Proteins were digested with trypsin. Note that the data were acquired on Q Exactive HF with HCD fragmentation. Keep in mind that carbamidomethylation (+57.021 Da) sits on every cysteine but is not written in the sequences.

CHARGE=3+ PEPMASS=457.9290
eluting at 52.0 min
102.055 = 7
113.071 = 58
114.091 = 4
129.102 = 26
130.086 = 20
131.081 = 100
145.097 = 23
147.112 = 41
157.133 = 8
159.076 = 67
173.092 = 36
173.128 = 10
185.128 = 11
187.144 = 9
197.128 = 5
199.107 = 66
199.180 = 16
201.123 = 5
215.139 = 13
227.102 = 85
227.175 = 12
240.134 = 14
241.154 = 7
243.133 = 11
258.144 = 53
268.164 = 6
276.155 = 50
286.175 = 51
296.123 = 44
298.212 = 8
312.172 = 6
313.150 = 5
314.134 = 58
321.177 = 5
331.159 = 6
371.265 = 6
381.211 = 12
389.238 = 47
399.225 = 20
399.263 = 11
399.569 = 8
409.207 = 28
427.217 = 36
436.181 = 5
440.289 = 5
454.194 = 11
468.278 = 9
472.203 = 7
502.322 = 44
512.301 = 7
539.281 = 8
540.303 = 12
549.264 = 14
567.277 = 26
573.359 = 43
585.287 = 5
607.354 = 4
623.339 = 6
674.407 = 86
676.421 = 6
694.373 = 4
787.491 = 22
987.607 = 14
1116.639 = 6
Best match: GTPESIITALIEK - 99%
Mods: none
Chemical formula: C61H106N14O21
Precursor error: -0.4 ppm
Explained intensity: 83%
Bond coverage: 11 of 12
Neutral mass: 1370.765 Da
Order not shown by the fragments: G1-T2
Identified fragments:
102.055 = 7 [immonium E]
113.071 = 58 [none]
114.091 = 4 [none]
129.102 = 26 [y1-H2O]
130.086 = 20 [y1-NH3]
131.081 = 100 [a2]
145.097 = 23 [int. TA-CO]
147.112 = 41 [y1]
157.133 = 8 [int. AL-CO]
159.076 = 67 [b2]
173.092 = 36 [int. TA]
173.128 = 10 [int. SI-CO]
185.128 = 11 [int. AL]
187.144 = 9 [int. IT-CO]
197.128 = 5 [int. IT-H2O]
199.107 = 66 [int. TP]
199.180 = 16 [int. II-CO]
201.123 = 5 [int. SI]
215.139 = 13 [int. IT]
227.102 = 85 [int. PE]
227.175 = 12 [int. II]
240.134 = 14 [none]
241.154 = 7 [none]
243.133 = 11 [int. IE]
258.144 = 53 [y2-H2O]
268.164 = 6 [int. ITA-H2O]
276.155 = 50 [y2]
286.175 = 51 [int. ITA]
296.123 = 44 [int. PES-H2O]
298.212 = 8 [int. ALI]
312.172 = 6 [none]
313.150 = 5 [none]
314.134 = 58 [int. PES]
321.177 = 5 [none]
331.159 = 6 [none]
371.265 = 6 [none]
381.211 = 12 [none]
389.238 = 47 [y3]
399.225 = 20 [none]
399.263 = 11 [int. IITA]
399.569 = 8 [none]
409.207 = 28 [none]
427.217 = 36 [int. PESI]
436.181 = 5 [none]
440.289 = 5 [none]
454.194 = 11 [b5-H2O]
468.278 = 9 [none]
472.203 = 7 [b5]
502.322 = 44 [y4]
512.301 = 7 [none]
539.281 = 8 [none]
540.303 = 12 [int. PESII]
549.264 = 14 [none]
567.277 = 26 [b6-H2O]
573.359 = 43 [y5]
585.287 = 5 [b6]
607.354 = 4 [y11++]
623.339 = 6 [none]
674.407 = 86 [y6]
676.421 = 6 [none]
694.373 = 4 [none]
787.491 = 22 [y7]
987.607 = 14 [y9]
1116.639 = 6 [y10]